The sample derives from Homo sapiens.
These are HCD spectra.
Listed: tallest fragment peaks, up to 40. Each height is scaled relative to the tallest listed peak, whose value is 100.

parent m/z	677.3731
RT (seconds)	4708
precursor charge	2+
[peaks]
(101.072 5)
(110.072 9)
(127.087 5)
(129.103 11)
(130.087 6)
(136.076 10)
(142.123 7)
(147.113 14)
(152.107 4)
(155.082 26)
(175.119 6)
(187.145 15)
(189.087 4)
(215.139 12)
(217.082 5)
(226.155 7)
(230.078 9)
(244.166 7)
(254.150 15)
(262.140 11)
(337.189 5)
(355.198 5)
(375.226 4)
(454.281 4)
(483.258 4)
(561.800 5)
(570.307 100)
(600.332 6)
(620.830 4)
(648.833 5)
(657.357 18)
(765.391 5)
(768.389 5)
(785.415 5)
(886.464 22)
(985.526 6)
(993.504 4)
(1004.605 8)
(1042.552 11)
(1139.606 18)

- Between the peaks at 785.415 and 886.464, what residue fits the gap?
  The residue mass of threonine (T) is 101.048, which matches the gap of 101.049.

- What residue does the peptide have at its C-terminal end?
  That is lysine (K).

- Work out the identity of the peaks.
  570.31: y11^2+
155.08: int(PG)
886.46: y8
1139.61: y11
657.36: y6
187.15: a2
254.15: int(PGV)
147.11: y1
215.14: b2
1042.55: y10
129.10: y1-H2O
262.14: y2
600.33: y5
130.09: y1-NH3
985.53: y9
561.80: y11-NH3^2+
101.07: imm. Q
768.39: y7-NH3
355.20: int(TPGV)
785.42: y7
127.09: int(PG-CO)
483.26: int(PGVTQ)
620.83: y12^2+
375.23: y3

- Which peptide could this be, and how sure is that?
  LTPGVTQGPQIDK
ID confidence: 99%

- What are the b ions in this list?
  b2.

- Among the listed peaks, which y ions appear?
  y1, y2, y3, y5, y6, y7, y8, y9, y10, y11 and y12.

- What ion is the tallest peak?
  The peak at m/z 570.307 is y11^2+: the last 11 residues (PGVTQGPQIDK), charge 2+.

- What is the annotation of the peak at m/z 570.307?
  What appears at m/z 570.307 is y11^2+, namely the last 11 residues (PGVTQGPQIDK), charge 2+.